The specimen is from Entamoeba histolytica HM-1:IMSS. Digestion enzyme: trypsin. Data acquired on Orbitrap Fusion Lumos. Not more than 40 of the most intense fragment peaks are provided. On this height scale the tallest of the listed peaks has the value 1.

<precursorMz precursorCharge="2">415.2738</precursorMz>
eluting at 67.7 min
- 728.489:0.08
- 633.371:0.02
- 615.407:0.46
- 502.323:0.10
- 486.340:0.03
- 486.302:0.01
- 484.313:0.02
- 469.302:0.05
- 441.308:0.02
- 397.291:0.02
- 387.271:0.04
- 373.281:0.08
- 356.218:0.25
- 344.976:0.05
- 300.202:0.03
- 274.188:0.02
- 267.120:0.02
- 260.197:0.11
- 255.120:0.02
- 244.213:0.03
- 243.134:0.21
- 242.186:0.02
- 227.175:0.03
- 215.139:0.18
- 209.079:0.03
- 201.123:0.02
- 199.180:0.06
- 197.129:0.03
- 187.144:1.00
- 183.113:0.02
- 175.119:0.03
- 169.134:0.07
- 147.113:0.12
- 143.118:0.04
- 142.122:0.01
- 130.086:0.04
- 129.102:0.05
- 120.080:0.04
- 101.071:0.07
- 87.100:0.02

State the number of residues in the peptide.
Number of residues: 7.

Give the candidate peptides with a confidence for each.
TLLELIK 90%; or TIIEIIK 5%

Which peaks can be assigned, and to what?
{"y1+": 147.113, "y2+": 260.197, "y3+": 373.281, "y4+": 502.323, "y5+": 615.407, "y6+": 728.489, "b2+": 215.139, "y1-H2O+": 129.102, "y1-NH3+": 130.086, "y2-H2O+": 242.186, "y4-H2O+": 484.313, "b2-H2O+": 197.129, "a2+": 187.144, "internal LL-CO": 199.180, "internal LL": 227.175, "internal LE": 243.134, "internal LLE": 356.218, "internal LLEL": 469.302}